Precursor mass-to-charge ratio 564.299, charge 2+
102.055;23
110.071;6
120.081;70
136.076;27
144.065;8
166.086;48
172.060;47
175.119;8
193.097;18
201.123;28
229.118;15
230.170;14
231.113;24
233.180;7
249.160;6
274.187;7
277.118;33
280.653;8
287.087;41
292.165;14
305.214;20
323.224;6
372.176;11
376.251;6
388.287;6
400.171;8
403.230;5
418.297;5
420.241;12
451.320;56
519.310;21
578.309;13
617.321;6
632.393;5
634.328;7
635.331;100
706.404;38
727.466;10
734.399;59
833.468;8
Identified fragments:
mz,ion
166.09,y1
420.24,b1
578.31,b3
635.33,b4
734.40,b5
833.47,b6
277.12,y2-H2O
617.32,b4-H2O
706.40,a5
201.12,internal VE-CO
229.12,internal VE
102.06,imm(E)
120.08,imm(F)
305.21,intact tag
Interpretation: [TMTpro]-DGTGVVEF [almost certain, 99%]
PTMs: a TMTpro tag on the N-terminus
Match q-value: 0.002
Protein: Serine/arginine-rich splicing factor 1 (SRSF1, Q07955)
Position in protein: 155-162
Taxon: Homo sapiens
Residues the ladder does not order: G2-T3

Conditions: Sample from Homo sapiens. Time-resolved IMPRINTS-CETSA was used to profile changes in protein thermal stability and abundance in HEK293 cells treated with urolithin. Cells from three biological replicates treated with DMSO or urolithin for 30 min, 2 h, 6 h and 12 h were heated and multiplexed with TMT16 labels, and each multiplex was fractionated before LC-MS. The sample: strain: HEK293; material: cells; fraction: 2. The enzyme used for digestion was trypsin. Data were collected with HCD fragmentation on Q Exactive.